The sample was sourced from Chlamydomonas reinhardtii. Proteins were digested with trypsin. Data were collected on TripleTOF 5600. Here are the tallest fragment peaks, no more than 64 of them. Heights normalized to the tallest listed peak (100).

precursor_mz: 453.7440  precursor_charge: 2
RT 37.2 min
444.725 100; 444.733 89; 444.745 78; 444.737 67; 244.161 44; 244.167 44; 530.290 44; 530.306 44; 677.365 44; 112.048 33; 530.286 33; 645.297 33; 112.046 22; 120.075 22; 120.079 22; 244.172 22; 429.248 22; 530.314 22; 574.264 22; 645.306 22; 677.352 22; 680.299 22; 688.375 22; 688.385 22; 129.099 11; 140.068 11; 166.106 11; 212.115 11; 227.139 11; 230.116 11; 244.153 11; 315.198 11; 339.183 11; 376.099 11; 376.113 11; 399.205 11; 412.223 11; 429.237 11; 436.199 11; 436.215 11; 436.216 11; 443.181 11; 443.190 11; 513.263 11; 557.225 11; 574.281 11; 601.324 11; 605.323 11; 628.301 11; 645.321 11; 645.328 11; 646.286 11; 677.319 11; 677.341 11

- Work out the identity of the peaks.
  - 244.167: y2 +PK
- 315.198: y3 +A
- 429.248: y4 +N
- 530.290: y5 +T
- 677.365: y6 +F
- 339.183: y6²⁺
- 230.116: b2 +QT
- 227.139: y2-NH3
- 412.223: y4-NH3
- 513.263: y5-NH3
- 574.264: b5-H2O
- 645.297: b6-H2O
- 646.286: b6-NH3
- 444.733: precursor-H2O²⁺
- 120.079: imm(F)

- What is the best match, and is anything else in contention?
  QTFTNAPK
ID confidence: very strong, 99%
Also possible: none found